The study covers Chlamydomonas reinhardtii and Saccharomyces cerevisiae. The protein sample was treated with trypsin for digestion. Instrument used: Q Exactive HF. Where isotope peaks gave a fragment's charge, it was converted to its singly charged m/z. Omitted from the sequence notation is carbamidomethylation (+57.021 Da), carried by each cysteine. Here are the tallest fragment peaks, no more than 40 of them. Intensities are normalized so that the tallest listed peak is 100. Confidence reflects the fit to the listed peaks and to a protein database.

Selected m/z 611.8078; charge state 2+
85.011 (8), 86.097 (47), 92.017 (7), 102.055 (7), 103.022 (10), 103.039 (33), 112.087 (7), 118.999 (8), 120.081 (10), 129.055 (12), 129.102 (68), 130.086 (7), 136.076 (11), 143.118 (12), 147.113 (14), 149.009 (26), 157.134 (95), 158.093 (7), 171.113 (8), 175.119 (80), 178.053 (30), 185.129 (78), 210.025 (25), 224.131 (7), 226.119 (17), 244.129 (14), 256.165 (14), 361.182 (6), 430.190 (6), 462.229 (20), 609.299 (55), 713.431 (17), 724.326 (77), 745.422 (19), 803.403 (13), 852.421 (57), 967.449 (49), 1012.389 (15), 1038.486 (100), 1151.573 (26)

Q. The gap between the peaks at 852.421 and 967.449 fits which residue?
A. They sit 115.028 apart, and that matches aspartate (D) (residue mass 115.027).

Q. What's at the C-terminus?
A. Arginine (R)

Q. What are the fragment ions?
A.
mz,ion
175.119,y1
361.182,y3
462.229,y4
609.299,y5
724.326,y6
852.421,y7
967.449,y8
1038.486,y9
1151.573,y10
185.129,b2
256.165,b3
158.093,y1-NH3
157.134,a2
244.129,int DK
430.190,int ADKD
86.097,imm L/I
112.087,imm R-NH3
120.081,imm F

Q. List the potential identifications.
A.
* ALADKDFTADR [0.99]